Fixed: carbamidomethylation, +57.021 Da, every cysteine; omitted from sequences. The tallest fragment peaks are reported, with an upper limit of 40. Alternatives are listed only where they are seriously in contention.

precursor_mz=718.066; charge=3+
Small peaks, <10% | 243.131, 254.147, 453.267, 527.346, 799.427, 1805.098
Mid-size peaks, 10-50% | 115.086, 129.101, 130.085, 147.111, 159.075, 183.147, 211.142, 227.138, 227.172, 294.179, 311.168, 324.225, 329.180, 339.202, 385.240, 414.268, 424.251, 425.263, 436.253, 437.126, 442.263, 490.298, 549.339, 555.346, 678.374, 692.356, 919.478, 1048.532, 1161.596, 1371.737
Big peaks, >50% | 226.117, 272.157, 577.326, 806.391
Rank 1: SAILGLPQPLLELNDSPVFK selected as M+1 (prob. 0.55) / SAILGLPQ(deam)PLLELNDSPVFK (prob. 0.35)
Deamidation and a 13C precursor both add about 1 Da.
Protein match: Exportin-5 (XPO5, Q9HAV4) | Residues: 811-830 | Measured neutral mass: 2151.176 Da (M+1 peak)
Fragment annotation for the first candidate:
129.101,y1-H2O
130.085,y1-NH3
147.111,y1
159.075,b2
183.147,LP-CO internal
211.142,LP internal
226.117,PQ internal
227.172,IL internal
243.131,LE internal
254.147,b3-H2O
272.157,b3
294.179,y2
324.225,PLL internal
339.202,LPQ internal
385.240,b4
414.268,a5
424.251,b5-H2O
436.253,LPQP internal
442.263,b5
453.267,PLLE internal
490.298,y4
527.346,a6
555.346,b6
577.326,y5
678.374,PQPLLE internal
692.356,y6
806.391,y7
919.478,y8
1048.532,y9
1161.596,y10
1371.737,y12

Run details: The sample originates from Homo sapiens. Digestion of the proteins employed trypsin. Which fragmentation method? HCD.